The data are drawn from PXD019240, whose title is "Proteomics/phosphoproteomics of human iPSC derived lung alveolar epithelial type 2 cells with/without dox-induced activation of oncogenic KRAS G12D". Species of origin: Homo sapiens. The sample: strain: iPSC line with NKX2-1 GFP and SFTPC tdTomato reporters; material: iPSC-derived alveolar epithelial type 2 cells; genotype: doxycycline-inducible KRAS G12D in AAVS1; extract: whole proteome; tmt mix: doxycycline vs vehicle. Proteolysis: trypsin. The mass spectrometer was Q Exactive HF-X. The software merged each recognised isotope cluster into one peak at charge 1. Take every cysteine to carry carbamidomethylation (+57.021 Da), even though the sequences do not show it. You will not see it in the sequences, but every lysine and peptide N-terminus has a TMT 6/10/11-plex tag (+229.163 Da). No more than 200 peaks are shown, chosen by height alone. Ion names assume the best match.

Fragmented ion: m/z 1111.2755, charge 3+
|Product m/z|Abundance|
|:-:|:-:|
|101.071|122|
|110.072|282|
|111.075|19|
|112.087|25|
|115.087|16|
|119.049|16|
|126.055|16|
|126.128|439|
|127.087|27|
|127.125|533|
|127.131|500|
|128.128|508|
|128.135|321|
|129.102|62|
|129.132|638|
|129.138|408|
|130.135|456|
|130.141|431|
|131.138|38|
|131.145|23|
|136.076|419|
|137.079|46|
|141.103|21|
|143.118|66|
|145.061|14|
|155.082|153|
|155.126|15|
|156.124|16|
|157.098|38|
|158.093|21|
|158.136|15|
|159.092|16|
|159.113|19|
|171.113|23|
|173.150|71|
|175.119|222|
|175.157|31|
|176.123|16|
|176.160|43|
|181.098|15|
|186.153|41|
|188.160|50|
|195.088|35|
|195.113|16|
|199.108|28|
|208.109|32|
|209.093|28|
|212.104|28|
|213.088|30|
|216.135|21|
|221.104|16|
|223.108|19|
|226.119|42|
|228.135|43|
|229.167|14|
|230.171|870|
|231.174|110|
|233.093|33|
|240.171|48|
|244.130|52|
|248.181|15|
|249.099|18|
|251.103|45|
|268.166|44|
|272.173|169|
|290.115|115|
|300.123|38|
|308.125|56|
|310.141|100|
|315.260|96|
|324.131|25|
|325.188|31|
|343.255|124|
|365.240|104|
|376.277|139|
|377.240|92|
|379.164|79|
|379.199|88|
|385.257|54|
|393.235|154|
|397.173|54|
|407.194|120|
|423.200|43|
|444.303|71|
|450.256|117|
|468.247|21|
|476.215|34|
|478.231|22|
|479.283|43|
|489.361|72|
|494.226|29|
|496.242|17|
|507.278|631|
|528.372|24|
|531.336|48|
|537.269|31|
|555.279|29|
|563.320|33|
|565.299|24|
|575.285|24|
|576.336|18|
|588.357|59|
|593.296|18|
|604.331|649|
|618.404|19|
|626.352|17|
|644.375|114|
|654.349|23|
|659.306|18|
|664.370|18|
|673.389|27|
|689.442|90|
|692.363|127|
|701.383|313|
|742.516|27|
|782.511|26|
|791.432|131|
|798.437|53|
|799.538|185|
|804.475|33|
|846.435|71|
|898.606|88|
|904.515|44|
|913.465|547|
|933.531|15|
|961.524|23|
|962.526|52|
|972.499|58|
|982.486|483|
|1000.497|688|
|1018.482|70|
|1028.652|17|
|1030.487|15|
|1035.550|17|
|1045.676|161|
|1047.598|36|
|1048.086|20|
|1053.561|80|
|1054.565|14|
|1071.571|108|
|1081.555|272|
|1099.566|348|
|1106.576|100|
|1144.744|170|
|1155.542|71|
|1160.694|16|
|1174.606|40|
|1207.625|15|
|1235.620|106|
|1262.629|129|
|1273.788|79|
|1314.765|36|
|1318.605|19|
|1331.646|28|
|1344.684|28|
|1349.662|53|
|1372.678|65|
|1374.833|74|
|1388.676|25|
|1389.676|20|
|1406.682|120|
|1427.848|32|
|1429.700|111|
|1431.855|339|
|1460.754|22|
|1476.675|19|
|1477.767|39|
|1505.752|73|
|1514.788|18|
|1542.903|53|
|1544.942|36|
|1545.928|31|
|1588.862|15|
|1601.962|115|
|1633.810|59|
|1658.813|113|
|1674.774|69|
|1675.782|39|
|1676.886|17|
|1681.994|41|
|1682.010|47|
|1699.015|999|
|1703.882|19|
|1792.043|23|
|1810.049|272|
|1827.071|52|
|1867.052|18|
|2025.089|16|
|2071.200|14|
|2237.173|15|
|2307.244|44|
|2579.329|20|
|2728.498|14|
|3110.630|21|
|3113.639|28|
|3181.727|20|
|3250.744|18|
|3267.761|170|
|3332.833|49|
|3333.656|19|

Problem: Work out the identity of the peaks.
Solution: 175.12 -> y1+ +R; 272.17 -> y2+ +P; 385.26 -> y3+ +I; 742.52 -> y4+ +K; 799.54 -> y5+ +G; 898.61 -> y6+ +V; 1045.68 -> y7+ +F; 1144.74 -> y8+ +V; 1273.79 -> y9+ +E; 1374.83 -> y10+ +T; 1431.86 -> y11+ +G; 1544.94 -> y12+ +I; 1601.96 -> y13+ +G; 1699.02 -> y14+ +P; 1827.07 -> y15+ +Q; 2728.50 -> y24+; 961.52 -> y26+++ +GP; 393.24 -> b1+ +Y; 450.26 -> b2+ +G; 507.28 -> b3+ +G; 604.33 -> b4+ +P; 701.38 -> b5+ +P; 798.44 -> b6+ +P; 913.47 -> b7+ +D; 1000.50 -> b8+ +S; 1099.57 -> b9+ +V; 1262.63 -> b10+ +Y; 1349.66 -> b11+ +S; 1406.68 -> b12+ +G; 1505.75 -> b13+ +V; 1633.81 -> b14+ +Q; 158.09 -> y1-NH3+; 782.51 -> y5-NH3+; 1028.65 -> y7-NH3+; 1681.99 -> y14-NH3+; 1810.05 -> y15-NH3+; 982.49 -> b8-H2O+; 1081.56 -> b9-H2O+; 1331.65 -> b11-H2O+; 1388.68 -> b12-H2O+; 365.24 -> a1+; 479.28 -> a3+; 576.34 -> a4+; 673.39 -> a5+; 972.50 -> a8+; 1071.57 -> a9+; 127.09 -> int. GP-CO; 129.10 -> int. GV-CO; 143.12 -> int. GI-CO; 145.06 -> int. SG; 155.08 -> int. GP; 157.10 -> int. GV; 171.11 -> int. GI; 195.11 -> int. PP; 212.10 -> int. GGP; 213.09 -> int. PD; 223.11 -> int. YS-CO; 226.12 -> int. QP; 228.14 -> int. VQ; 233.09 -> int. YS-H2O; 244.13 -> int. SGV; 251.10 -> int. YS; 268.17 -> int. PGI; 290.12 -> int. YSG-H2O; 308.13 -> int. YSG; 310.14 -> int. PPD; 325.19 -> int. VQP; 397.17 -> int. PPDS; 407.19 -> int. PPPD; 494.23 -> int. PPPDS; 496.24 -> int. PPDSV; 528.37 -> int. GKI; 555.28 -> int. PGIGTE; 593.30 -> int. PPPDSV; 659.31 -> int. PPDSVY; 101.07 -> Imm-Q; 112.09 -> Imm-R-NH3; 136.08 -> Imm-Y; 230.17 -> whole tag; 126.13 -> reporter ion; 127.13 -> reporter ion; 127.13 -> reporter ion; 128.13 -> reporter ion; 128.14 -> reporter ion; 129.13 -> reporter ion; 129.14 -> reporter ion; 130.14 -> reporter ion; 130.14 -> reporter ion; 131.14 -> reporter ion; 131.15 -> reporter ion; 137.08 -> Imm-Y isotope; 176.12 -> y1+ isotope; 231.17 -> whole tag isotope; 1389.68 -> b12-H2O+ isotope

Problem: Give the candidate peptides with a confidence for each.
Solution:
- YGGPPPDSVYSGVQPGIGTEVFVGKIPR	0.99